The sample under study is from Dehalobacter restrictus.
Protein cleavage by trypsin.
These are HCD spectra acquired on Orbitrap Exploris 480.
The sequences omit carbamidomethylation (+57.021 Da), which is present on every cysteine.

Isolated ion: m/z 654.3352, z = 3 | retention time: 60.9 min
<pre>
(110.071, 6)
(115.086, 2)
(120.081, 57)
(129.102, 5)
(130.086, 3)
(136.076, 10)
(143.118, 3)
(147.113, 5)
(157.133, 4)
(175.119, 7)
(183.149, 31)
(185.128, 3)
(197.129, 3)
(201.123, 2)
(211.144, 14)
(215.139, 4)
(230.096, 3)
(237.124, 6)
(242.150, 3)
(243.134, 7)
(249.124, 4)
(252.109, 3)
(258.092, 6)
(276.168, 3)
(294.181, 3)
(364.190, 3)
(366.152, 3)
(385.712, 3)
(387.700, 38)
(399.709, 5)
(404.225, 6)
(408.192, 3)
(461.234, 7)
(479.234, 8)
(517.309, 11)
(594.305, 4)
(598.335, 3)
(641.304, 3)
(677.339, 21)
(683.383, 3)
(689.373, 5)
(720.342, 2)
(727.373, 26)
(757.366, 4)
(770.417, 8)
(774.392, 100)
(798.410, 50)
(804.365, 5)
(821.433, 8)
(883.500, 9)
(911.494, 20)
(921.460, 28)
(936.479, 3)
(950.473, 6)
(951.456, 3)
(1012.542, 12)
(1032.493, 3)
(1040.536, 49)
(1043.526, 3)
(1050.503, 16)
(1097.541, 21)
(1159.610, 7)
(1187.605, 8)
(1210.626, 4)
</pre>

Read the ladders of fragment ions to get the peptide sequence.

The precursor ion (m/z 654.3352, charge 3+) has a neutral mass of 1959.984 Da.

We read the y series from the C-terminus, starting from water plus a proton (19.018):
y1 175.119: +156.101 = R
y2 276.168: +101.049 = T
y3 404.225: +128.057 = Q
y4 517.309: +113.084 = L/I
y5 677.339: +160.030 = C(+57.02)
y6 774.392: +97.053 = P
y7 921.460: +147.068 = F
y8 1050.503: +129.043 = E
Gap between the last y ion and the whole peptide (MH+): 910.49 = a gap that this step does not resolve

The b-ion series, read from the N-terminus, with a start of 1.007 (one proton):
b(n) 598.335: +597.328 = a gap that this step does not resolve
b(n) 727.373: +129.038 = E
b(n) 798.410: +71.037 = A
b(n) 911.494: +113.084 = L/I
b(n) 1040.536: +129.042 = E
b(n) 1187.605: +147.069 = F

That gives <597.328>EALEFPCLQTR; these steps do not settle the rest. Any L could be I.

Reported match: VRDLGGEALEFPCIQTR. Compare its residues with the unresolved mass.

597.328: VRDLGG, 597.323 by calculation
The whole peptide comes to 1959.984 Da, against 1959.984 measured.

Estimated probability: 0.99
Peak identities:
y6 774.392
b2-NH3(2+) 120.081
b8 798.410
b10 1040.536
y6(2+) 387.700
y7 921.460
b7 727.373
y5 677.339
b9 911.494
y8 1050.503
a10 1012.542
y4 517.309
a9 883.500
a8 770.417
b11 1187.605
y1 175.119
internal LE 243.134
a11 1159.610
y7(2+) 461.234
internal PC 258.092
y3 404.225
b8(2+) 399.709
b11(2+) 594.305
y6-NH3 757.366
internal LE-CO 215.139
internal AL-CO 157.133
y2 276.168
internal IQ 242.150
b6 598.335
b7(2+) 364.190
internal PC-CO 230.096
internal AL 185.128
y8-H2O 1032.493